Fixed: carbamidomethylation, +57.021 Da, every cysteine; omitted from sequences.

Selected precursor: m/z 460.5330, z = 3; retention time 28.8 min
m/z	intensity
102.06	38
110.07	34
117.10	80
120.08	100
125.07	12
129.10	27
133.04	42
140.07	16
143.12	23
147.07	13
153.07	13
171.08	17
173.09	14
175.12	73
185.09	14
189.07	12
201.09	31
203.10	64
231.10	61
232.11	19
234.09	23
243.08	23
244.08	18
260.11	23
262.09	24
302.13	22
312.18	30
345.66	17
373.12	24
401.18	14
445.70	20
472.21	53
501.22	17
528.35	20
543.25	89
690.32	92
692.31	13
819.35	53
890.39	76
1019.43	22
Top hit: VCTEAEFACHR
Certainty: 99%
Chemical formula: C56H86N18O19S2
Monoisotopic mass: 1378.5758 Da
Backbone bonds with an ion: 9 of 10
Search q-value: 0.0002
Order taken from the database: V1-C2
Fragment annotation: imm. E = 102.06; imm. H = 110.07; imm. F = 120.08; imm. C(cam) = 133.04; internal EA-CO = 173.09; y1 = 175.12; internal EA = 201.09; internal TE-CO = 203.10; internal TE = 231.10; a2 = 232.11; internal CT-CO = 234.09; internal CT-H2O = 244.08; b2 = 260.11; internal CT = 262.09; internal TEA = 302.13; y2 = 312.18; y5(2+) = 345.66; y6-H2O(2+) = 401.18; y7(2+) = 445.70; y3 = 472.21; y8-H2O(2+) = 501.22; y4 = 543.25; y5 = 690.32; y6 = 819.35; y7 = 890.39; y8 = 1019.43

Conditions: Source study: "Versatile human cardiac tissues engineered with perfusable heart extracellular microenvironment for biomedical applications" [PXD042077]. The biological material was derived from Sus scrofa domesticus. Decellularized porcine heart extracellular matrix (HEM) hydrogel, used as a scaffold for engineered human cardiac tissues, was profiled by bottom-up proteomics. The design tests reproducibility across production batches from one donor (A#1–A#3) and across different donor hearts (A, B, C). Conditions of this sample: material: decellularized heart extracellular matrix hydrogel. Protein digestion was performed with trypsin. The instrument in this experiment was Q Exactive HF; ions were fragmented by HCD.